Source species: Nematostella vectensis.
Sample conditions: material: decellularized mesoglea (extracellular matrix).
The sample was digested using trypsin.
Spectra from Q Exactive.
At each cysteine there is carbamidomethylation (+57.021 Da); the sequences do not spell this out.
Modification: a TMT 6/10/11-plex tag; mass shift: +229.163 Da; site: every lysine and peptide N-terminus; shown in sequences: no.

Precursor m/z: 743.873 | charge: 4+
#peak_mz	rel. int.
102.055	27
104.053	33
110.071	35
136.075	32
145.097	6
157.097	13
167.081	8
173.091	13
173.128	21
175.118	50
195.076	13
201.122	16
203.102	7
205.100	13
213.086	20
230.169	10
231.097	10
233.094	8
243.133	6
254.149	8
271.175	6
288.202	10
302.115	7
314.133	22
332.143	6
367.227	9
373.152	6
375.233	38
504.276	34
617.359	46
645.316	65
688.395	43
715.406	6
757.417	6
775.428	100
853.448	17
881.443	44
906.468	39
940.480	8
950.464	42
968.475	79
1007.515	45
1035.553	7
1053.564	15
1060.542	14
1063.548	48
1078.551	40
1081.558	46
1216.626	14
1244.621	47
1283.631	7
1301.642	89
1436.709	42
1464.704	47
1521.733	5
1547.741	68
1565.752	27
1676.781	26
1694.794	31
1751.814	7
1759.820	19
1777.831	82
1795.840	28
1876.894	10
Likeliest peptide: HYDVHSLYGYTETVATMSALESIR, probability 0.99
Modified residues: only the fixed ones
Elemental formula: C129[13C]4H203N32[15N]O42S
Monoisotopic mass: 2971.4589 Da
Matched intensity: 94%
Bond coverage: 21 of 23
Source protein: P-type domain-containing protein (NEMVEDRAFT_v1g165897, A7S392)
Taxon: Nematostella vectensis
Residues whose order the peaks leave open: Y2-D3, V4-H5
Ions assigned:
175.118 → y(1)+ +R
288.202 → y(2)+ +I
375.233 → y(3)+ +S
504.276 → y(4)+ +E
617.359 → y(5)+ +L
688.395 → y(6)+ +A
775.428 → y(7)+ +S
906.468 → y(8)+ +M
1007.515 → y(9)+ +T
1078.551 → y(10)+ +A
367.227 → b(1)+ +H
645.316 → b(3)+ +YD
881.443 → b(5)+ +VH
968.475 → b(6)+ +S
1081.558 → b(7)+ +L
1244.621 → b(8)+ +Y
1301.642 → b(9)+ +G
1464.704 → b(10)+ +Y
1565.752 → b(11)+ +T
1694.794 → b(12)+ +E
1795.840 → b(13)+ +T
271.175 → y(2)-NH3+
757.417 → y(7)-H2O+
1060.542 → y(10)-H2O+
950.464 → b(6)-H2O+
1063.548 → b(7)-H2O+
1283.631 → b(9)-H2O+
1547.741 → b(11)-H2O+
1676.781 → b(12)-H2O+
1777.831 → b(13)-H2O+
1876.894 → b(14)-H2O+
853.448 → a(5)+
940.480 → a(6)+
1053.564 → a(7)+
1216.626 → a(8)+
1436.709 → a(10)+
145.097 → internal-AT-CO
173.091 → internal-AT
173.128 → internal-SL-CO
201.122 → internal-SL
203.102 → internal-TE-CO
205.100 → internal-TM-CO
213.086 → internal-TE-H2O
231.097 → internal-TE
233.094 → internal-TM
243.133 → internal-LE
314.133 → internal-TET-H2O
332.143 → internal-TET
102.055 → immonium E
104.053 → immonium M
110.071 → immonium H
136.075 → immonium Y
230.169 → whole tag